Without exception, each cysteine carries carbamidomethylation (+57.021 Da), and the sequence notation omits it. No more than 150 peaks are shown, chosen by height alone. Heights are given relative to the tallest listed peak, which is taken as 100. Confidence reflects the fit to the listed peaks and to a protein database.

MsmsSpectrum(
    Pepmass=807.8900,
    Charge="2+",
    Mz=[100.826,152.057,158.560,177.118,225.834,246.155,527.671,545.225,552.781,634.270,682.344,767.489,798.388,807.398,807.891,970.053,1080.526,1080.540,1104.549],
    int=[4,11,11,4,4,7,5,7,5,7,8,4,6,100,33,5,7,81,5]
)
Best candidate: (ac)-MLSHNITIGAECAR
ID confidence: 0.60
Could also be: nothing close
Observed mass: 1613.765 Da
Annotation:
1080.54,b10
807.89,precursor 2+
246.16,y2
1104.55,y10
552.78,y10 2+

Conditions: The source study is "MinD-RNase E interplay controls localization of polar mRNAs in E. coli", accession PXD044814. Sample source (organism): Escherichia coli. Conditions of this sample: strain: chi1488 (minicell-producing); material: minicells (cell poles); extract: anti-GFP pull-down of MS2-GFP-bound RNA, on-bead tryptic digest. The proteins were cleaved with trypsin. Instrument: Q Exactive Plus. Fragments with a clear isotope pattern were recalculated as singly charged ions.